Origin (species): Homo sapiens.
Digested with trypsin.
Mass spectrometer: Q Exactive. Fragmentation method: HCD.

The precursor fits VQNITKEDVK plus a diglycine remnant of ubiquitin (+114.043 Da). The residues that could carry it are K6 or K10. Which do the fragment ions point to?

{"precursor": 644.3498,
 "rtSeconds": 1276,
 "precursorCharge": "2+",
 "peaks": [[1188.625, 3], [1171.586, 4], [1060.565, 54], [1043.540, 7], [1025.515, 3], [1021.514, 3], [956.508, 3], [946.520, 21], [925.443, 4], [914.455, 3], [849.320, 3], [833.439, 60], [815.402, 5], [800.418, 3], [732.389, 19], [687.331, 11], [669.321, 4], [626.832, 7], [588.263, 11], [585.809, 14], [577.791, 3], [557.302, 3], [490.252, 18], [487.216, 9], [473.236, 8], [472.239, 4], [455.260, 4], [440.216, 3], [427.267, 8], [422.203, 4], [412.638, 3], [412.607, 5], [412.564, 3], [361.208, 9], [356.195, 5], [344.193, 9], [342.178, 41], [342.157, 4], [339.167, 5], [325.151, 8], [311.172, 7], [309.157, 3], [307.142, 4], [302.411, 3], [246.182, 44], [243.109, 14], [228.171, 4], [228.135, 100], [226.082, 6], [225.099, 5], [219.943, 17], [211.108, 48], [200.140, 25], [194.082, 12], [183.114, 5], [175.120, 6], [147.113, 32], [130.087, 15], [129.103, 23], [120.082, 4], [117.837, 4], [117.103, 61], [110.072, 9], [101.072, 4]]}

With the modification at K6, the peptide reads VQNITK[GG]EDVK. Fits K6, not K10: y1 at 147.113, y2 at 246.182 and y4 at 490.252.

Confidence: 0.99
Fragment ions:
147.113 → y1
246.182 → y2
361.208 → y3
490.252 → y4
732.389 → y5
833.439 → y6
946.520 → y7
1060.565 → y8
1188.625 → y9
228.135 → b2
342.178 → b3
455.260 → b4
129.103 → y1-H2O
130.087 → y1-NH3
228.171 → y2-H2O
472.239 → y4-H2O
1043.540 → y8-NH3
585.809 → y9-H2O++
211.108 → b2-NH3
325.151 → b3-NH3
200.140 → a2
427.267 → a4
243.109 → int QN
344.193 → int TK[GG]
356.195 → int QNI
473.236 → int TK[GG]E
487.216 → int K[GG]ED
588.263 → int TK[GG]ED
101.072 → Q immonium